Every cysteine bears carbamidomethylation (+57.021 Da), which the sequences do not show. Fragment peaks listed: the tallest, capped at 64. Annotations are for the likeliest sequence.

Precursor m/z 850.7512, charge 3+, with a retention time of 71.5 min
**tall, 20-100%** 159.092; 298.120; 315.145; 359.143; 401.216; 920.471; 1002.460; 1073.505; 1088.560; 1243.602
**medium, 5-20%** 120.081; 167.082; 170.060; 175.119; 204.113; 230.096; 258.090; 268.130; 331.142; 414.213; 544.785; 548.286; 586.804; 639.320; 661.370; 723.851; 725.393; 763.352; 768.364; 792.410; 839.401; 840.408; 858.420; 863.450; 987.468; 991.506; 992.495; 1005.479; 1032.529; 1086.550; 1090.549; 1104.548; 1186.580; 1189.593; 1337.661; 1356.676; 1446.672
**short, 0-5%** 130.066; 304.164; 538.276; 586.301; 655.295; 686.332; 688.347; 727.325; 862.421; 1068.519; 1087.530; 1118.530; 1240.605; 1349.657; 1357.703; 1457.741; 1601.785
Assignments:
175.119 y1 +R
304.164 y2 +E
548.286 y4 +MI
661.370 y5 +I
792.410 y6 +M
863.450 y7 +A
920.471 y8 +G
991.506 y9 +A
1088.560 y10 +P
544.785 y10++
1189.593 y11 +T
1349.657 y12 +C
1446.672 y13 +P
723.851 y13++
686.332 b7
858.420 b9 +TA
1005.479 b10 +F
1104.548 b11 +V
586.301 y11-H2O++
586.804 y11-NH3++
840.408 b9-H2O
987.468 b10-H2O
1086.550 b11-H2O
230.096 PC-CO internal
258.090 PC internal
331.142 AGAM internal
120.081 immonium F
Proposed peptide: LGTGEVETAFVPCTPAGAMIMIER (confidence 0.99)
PTMs: only the fixed ones; Molecular formula: C110H180N28O35S3; Intensity explained: 47%; Backbone bonds with an ion: 15 of 23; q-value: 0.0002; From protein: Bifunctional protein FolD (folD, Q578R0); Residues: 130-153; Organism: Brucella abortus; Measured neutral mass: 2549.232 Da; Order taken from the database: L1-E7, T8-A9, M21-I22
Probably mixed in: WQVFGGSWGSTLGLAYAETHPER, 3+, precursor 850.41. Ions: b2 315.145, y3 401.216, b3 414.213, y4 538.276, y5 639.320, y6 768.364, y7 839.401, y8 1002.460, y9 1073.505, y10 1186.580, y11 1243.602, y13 1457.741, y15 1601.785

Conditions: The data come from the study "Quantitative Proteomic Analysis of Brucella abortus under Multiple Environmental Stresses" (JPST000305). Species: Brucella abortus. The sample: strain: 104-M; material: cells. Proteolysis: trypsin. The mass spectrometer used for acquisition was Q Exactive.